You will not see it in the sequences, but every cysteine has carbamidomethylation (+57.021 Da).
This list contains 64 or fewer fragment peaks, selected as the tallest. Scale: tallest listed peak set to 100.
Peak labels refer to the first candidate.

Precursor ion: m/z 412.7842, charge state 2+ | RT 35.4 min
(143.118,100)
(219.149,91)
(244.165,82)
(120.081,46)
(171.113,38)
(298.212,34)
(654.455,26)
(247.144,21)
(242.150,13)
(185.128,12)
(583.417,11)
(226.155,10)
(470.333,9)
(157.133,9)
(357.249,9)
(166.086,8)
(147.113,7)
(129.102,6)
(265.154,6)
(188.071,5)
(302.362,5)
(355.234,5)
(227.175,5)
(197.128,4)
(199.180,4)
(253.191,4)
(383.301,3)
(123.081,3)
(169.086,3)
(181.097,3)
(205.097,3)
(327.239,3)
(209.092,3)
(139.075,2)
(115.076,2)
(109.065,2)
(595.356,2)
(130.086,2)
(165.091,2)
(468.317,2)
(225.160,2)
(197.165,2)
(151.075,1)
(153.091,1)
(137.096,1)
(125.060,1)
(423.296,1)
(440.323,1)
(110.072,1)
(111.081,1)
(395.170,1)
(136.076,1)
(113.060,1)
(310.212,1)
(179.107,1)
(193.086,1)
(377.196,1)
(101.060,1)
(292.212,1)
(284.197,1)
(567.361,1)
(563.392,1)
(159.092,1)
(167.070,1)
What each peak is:
  147.113 y1
  244.165 y2
  357.249 y3
  470.333 y4
  583.417 y5
  292.212 y5²⁺
  654.455 y6
  171.113 b2
  242.150 b3
  355.234 b4
  468.317 b5
  129.102 y1-H2O
  130.086 y1-NH3
  226.155 y2-H2O
  563.392 b6-H2O
  143.118 a2
  327.239 a4
  440.323 a5
  157.133 int LA-CO
  185.128 int LA
  199.180 int LL-CO
  227.175 int LL
  298.212 int LAL
Proposed peptides: {"GLALLIPK": 0.99}
Calculated mass: 823.5531 Da
Intensity explained: 61%
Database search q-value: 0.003

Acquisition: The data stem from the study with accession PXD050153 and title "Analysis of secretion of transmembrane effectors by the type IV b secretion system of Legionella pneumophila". The analysed material came from Legionella pneumophila. The peptides come from proteins digested with trypsin. Instrument: Q Exactive, HCD.